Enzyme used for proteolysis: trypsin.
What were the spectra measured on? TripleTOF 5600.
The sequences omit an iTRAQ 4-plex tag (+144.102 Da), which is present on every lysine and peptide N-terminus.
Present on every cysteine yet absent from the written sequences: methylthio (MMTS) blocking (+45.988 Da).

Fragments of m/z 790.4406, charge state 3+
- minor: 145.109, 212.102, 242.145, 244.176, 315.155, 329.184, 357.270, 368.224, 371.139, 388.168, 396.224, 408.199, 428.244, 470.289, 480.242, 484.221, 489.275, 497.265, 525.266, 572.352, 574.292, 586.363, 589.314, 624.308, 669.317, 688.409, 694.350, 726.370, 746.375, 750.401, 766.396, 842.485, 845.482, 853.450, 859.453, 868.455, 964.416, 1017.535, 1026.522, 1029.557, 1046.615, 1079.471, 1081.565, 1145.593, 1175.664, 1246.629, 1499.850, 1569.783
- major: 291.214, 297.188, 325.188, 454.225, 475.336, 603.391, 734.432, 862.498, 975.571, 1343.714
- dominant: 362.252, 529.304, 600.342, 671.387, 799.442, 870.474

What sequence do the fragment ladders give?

Given a precursor m/z of 790.4406 and a charge of 3+, the neutral mass equals 2368.300 Da.

The y-ion series, read from the C-terminus, with a start of 19.018 (water plus a proton):
y1 291.214: +272.196 = K(+144.10)
y2 362.252: +71.038 = A
y3 475.336: +113.084 = L/I
y4 603.391: +128.055 = Q
y5 734.432: +131.041 = M
y6 862.498: +128.066 = Q
y7 975.571: +113.073 = L/I
y8 1046.615: +71.044 = A
y9 1175.664: +129.049 = E
y 1499.850: +324.186 = a gap (residues unknown)
Gap between the last y ion and the whole peptide (MH+): 869.46 = a gap (residues unknown)

b series, read from the N-terminus, starting from a proton (1.007):
b1 244.176: +243.169 = V with the terminal +144.10
b 529.304: +285.128 = maybe E + R, or V + W; order not shown
b 600.342: +71.038 = A
b 671.387: +71.045 = A
b 799.442: +128.055 = Q
b 870.474: +71.032 = A
b 1081.565: +211.091 = maybe N + P; order not shown

Given the precursor mass, the b ion at 1081.565 and the y ion at 1175.664 break bonds that are 113.09 apart: L/I

These steps get as far as V[285.128 Da]AAQA[211.091 Da]LEALQMQLAK, leaving the gaps open. L stands for leucine or isoleucine, which have the same mass.

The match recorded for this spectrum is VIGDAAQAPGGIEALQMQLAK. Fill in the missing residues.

285.128 Da is IGD, whose residues add up to 285.132.
211.091 Da is PGG, whose residues add up to 211.096.
Its calculated mass is 2368.303 Da, and the precursor gives 2368.300.

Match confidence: very high
Explained peaks: y1+ = 291.214 | y2+ = 362.252 | y3+ = 475.336 | y4+ = 603.391 | y5+ = 734.432 | y6+ = 862.498 | y7+ = 975.571 | y8+ = 1046.615 | y9+ = 1175.664 | y13+ = 1499.850 | b1+ = 244.176 | b4+ = 529.304 | b5+ = 600.342 | b6+ = 671.387 | b7+ = 799.442 | b8+ = 870.474 | b11+ = 1081.565 | y4-NH3+ = 586.363 | y6-NH3+ = 845.482 | b8-NH3+ = 853.450 | a5+ = 572.352 | a8+ = 842.485 | internal PGG = 212.102 | internal PGGI = 325.188 | internal PGGIE = 454.225 | internal PGGIEA = 525.266 | intact tag = 145.109